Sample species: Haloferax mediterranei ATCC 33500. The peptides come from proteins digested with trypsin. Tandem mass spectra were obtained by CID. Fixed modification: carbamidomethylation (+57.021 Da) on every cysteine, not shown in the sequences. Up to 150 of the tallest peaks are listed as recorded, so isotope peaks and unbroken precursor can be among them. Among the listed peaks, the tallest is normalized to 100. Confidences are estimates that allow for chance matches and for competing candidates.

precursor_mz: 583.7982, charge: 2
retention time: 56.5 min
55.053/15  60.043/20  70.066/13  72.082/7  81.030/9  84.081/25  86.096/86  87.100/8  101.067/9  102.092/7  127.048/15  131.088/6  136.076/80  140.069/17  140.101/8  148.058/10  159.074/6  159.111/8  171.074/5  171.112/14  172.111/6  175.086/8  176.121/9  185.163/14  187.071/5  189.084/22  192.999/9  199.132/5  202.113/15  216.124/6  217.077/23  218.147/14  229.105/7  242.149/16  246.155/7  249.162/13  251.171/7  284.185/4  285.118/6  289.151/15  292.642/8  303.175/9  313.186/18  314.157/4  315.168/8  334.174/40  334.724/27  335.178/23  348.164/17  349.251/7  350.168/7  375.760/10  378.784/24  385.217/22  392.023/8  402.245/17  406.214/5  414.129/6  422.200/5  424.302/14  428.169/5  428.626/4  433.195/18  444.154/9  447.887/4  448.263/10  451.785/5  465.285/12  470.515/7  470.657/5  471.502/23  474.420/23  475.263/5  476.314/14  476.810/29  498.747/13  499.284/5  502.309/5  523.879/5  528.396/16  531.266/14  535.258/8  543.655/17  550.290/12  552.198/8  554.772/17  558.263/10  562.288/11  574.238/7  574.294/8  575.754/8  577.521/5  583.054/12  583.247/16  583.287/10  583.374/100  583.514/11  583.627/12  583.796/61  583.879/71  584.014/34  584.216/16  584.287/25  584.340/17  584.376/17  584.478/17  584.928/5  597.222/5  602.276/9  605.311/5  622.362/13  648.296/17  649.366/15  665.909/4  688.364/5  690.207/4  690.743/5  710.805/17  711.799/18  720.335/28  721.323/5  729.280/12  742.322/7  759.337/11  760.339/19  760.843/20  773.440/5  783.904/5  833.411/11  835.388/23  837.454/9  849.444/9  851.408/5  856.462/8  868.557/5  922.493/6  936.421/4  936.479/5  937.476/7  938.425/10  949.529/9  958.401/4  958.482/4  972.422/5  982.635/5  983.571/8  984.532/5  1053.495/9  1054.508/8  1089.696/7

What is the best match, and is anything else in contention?
LGYIDELESK - high

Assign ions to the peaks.
86.096 imm L/I
136.076 imm Y
583.796 precursor++
334.174 b3
720.335 y6
84.081 imm K-NH3
60.043 imm S
171.112 b2
498.747 y8++
562.288 b5
833.411 y7
1053.495 y9
87.100 imm L/I isotope
1054.508 y9 isotope
605.311 y5

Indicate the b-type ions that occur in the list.
b2, b3 and b5.